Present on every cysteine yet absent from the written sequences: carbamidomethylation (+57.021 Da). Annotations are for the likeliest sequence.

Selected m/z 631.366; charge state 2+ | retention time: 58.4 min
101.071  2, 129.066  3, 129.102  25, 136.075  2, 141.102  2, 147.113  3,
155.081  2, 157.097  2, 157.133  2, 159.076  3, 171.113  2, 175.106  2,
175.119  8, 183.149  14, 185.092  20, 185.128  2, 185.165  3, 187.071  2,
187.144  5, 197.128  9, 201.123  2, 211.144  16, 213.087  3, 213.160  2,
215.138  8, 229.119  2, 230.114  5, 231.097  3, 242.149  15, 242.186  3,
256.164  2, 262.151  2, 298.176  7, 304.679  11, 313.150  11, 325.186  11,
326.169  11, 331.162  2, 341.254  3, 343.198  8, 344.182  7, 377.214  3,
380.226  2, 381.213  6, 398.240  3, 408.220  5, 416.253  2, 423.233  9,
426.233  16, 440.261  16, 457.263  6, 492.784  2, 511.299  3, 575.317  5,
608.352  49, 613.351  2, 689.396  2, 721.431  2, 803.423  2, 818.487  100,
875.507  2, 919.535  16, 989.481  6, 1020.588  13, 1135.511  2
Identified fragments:
| m/z | ion |
|---|---|
| 175.119 | y1 +R |
| 440.261 | y4 +PPA |
| 511.299 | y5 +A |
| 608.352 | y6 +P |
| 304.679 | y6 2+ |
| 721.431 | y7 +L |
| 818.487 | y8 +P |
| 1020.588 | y10 +TT |
| 129.066 | b2 +GA |
| 242.149 | b3 +L |
| 343.198 | b4 +T |
| 423.233 | y4-NH3 |
| 325.186 | b4-H2O |
| 426.233 | b5-H2O |
| 101.071 | a2 |
| 157.133 | AL-CO internal |
| 183.149 | PL-CO internal |
| 185.128 | AL internal |
| 187.144 | LT-CO internal |
| 197.128 | LT-H2O internal |
| 211.144 | PL internal |
| 215.138 | LT internal |
Call: GALTTPLPAPPAR
Confidence: 0.99
Formula: C57H96N16O16 | Intensity explained: 62% | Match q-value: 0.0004

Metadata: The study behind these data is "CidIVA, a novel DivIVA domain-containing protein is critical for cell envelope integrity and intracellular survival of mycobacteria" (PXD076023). Sample details: organism: Mycobacterium smegmatis; material: cell lysate immunoprecipitate; treatment: anti-FLAG pull-down; time: 12 h growth. The protein sample was treated with trypsin for digestion. Fragment spectra were generated by HCD and measured on orbitrap.